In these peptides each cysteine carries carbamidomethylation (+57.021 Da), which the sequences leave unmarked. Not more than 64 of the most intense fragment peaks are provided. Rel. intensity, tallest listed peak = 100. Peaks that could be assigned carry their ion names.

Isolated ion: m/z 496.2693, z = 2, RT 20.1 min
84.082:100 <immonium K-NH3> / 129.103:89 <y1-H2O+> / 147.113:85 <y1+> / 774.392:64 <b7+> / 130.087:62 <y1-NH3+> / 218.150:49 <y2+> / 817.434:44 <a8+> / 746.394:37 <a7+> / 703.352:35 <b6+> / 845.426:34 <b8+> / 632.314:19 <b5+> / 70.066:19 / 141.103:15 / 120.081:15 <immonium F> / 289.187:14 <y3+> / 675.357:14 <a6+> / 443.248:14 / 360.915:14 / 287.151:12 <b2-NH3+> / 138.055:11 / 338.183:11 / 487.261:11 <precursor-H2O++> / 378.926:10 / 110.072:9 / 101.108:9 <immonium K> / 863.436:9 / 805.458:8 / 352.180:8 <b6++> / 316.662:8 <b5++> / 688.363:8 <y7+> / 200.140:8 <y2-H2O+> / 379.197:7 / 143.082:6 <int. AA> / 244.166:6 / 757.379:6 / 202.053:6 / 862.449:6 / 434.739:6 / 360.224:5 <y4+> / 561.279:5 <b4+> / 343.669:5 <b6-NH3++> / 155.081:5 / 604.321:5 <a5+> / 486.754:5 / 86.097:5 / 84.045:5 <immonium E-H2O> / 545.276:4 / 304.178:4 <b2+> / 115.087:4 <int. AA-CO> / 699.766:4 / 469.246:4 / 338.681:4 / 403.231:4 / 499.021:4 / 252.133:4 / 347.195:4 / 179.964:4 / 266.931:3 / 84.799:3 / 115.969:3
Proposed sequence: FREQAAAAK
Confidence in the match: 98%
Mods: none
Theoretical neutral mass: 990.5247 Da
Precursor mass error: -0.6 ppm
Share of listed intensity explained: 78%
Backbone bonds with an ion: 6 of 8
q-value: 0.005
Order taken from the database: F1-R2, E3-Q4

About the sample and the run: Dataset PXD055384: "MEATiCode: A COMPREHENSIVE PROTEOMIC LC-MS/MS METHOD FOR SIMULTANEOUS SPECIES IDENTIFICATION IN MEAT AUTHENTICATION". Conditions of this sample: extract: ammonium bicarbonate protein extract, tryptic digest. Digestion: trypsin. Fragment spectra were generated by HCD and measured on Q Exactive.